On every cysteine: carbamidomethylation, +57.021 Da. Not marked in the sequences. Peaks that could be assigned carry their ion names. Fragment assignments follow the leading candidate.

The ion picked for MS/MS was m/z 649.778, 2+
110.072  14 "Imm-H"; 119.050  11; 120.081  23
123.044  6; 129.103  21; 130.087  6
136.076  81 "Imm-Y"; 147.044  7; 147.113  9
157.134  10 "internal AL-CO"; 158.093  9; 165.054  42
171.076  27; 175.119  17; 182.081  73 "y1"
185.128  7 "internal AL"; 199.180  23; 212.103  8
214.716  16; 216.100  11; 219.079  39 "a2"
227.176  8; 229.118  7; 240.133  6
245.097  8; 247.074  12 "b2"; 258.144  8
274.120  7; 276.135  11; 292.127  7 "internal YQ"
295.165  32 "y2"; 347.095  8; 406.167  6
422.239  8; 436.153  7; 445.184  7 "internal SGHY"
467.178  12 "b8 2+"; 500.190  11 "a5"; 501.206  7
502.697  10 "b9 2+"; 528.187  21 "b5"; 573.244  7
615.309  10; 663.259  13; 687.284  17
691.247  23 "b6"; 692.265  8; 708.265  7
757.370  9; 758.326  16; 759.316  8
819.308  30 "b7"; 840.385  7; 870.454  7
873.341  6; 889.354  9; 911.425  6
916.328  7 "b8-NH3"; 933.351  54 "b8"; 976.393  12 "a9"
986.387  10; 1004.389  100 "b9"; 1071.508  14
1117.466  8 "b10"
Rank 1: DMSGHYQNALY (99%)
Mods: none; Monoisotopic mass: 1297.5397 Da; Share of listed intensity explained: 54%; From protein: Coatomer subunit alpha (COPA, P53621); Protein's organism: Homo sapiens; Observed mass: 1297.541 Da; Cleavage: one end was not made by the enzyme; Residues whose order the peaks leave open: D1-M2, S3-H5

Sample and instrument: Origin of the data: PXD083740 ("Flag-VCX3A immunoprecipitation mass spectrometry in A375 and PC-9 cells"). The analysed material came from Homo sapiens. Conditions of this sample: material: nuclear extract; genotype: doxycycline-inducible 3xFlag-VCX3A; extract: anti-Flag immunoprecipitate. Digested with trypsin. The mass spectrometer used was Q Exactive HF, with HCD as the fragmentation method.